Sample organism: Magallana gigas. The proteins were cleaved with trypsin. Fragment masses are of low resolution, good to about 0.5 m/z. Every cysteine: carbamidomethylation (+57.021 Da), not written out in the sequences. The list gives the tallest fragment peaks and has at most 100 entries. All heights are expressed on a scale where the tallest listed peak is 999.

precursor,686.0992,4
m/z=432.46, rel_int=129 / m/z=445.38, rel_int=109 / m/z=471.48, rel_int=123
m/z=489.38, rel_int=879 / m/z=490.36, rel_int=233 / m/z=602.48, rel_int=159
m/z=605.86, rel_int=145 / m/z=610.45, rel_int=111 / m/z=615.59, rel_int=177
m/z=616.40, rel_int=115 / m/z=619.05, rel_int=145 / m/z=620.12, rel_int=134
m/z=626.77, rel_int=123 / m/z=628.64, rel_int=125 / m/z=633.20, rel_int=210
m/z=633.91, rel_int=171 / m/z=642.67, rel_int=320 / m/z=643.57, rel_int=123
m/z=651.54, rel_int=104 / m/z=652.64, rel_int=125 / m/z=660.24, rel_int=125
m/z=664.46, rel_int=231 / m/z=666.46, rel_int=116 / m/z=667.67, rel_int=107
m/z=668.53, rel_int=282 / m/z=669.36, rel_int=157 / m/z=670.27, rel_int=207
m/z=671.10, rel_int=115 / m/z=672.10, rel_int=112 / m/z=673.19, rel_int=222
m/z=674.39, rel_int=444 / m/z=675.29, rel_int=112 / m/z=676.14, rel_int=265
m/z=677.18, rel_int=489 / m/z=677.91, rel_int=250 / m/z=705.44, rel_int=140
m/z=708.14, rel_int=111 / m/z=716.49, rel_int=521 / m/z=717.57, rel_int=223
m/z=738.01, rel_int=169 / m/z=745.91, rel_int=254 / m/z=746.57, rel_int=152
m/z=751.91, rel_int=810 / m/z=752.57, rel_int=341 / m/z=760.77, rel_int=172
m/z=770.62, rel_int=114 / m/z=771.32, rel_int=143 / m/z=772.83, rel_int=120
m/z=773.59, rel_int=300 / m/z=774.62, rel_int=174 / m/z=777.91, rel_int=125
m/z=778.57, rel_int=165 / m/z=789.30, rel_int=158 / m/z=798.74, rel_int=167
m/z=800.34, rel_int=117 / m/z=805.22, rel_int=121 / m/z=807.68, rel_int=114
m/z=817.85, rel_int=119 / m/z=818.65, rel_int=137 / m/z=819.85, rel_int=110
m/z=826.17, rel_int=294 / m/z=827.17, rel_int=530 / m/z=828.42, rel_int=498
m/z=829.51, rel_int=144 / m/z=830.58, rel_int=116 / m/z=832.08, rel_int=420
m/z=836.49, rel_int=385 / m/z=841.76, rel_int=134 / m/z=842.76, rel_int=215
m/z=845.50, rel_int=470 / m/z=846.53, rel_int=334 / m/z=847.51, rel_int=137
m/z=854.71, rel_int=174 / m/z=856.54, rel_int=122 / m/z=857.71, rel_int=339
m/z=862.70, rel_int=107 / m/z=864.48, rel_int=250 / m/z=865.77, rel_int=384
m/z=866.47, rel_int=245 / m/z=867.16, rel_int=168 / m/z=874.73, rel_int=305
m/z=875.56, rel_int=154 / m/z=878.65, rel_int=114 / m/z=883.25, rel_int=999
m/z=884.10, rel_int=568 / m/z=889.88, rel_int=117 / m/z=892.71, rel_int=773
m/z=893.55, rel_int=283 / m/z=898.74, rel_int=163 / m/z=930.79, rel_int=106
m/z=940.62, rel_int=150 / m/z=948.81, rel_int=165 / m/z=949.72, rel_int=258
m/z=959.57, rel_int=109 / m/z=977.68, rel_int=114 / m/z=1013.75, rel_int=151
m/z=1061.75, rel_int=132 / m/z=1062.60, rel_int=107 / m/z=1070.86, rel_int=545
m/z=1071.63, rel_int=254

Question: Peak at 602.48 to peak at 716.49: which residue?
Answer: A residue mass of 114.04, that of asparagine (N), matches the observed gap of 114.01.

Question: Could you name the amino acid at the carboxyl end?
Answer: It is lysine (K).

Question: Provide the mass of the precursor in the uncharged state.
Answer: Subtract 1.00728 from the m/z and multiply the result by 4: 2740.368 Da.

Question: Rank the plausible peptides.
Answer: TFTIQDTGIGMTKEEMIENLGTIAK
ID confidence: 0.99

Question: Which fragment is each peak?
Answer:
- y(4), 432.46
- y(5), 489.38
- y(6), 602.48
- y(7), 716.49
- y(8), 845.50
- y(12)^2, 674.39
- y(15)^2, 854.71
- y(16)^2, 883.25
- y(23)^3, 832.08
- b(8), 864.48
- b(9), 977.68
- b(12)^2, 633.91
- b(15)^2, 827.17
- b(16)^2, 892.71
- b(18)^2, 1013.75
- b(19)^2, 1070.86
- y(5) iso1, 490.36
- y(7) iso1, 717.57

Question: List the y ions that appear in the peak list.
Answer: y4, y5, y6, y7, y8, y12, y15, y16 and y23.

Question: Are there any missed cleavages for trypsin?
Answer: The number of missed sites is 1: after K13.

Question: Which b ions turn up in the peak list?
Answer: b8, b9, b12, b15, b16, b18 and b19.

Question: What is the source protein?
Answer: Heat shock protein 75 kDa, mitochondrial (A0A8W8LBP7), residues 170 to 194 (shared; other genes: 3).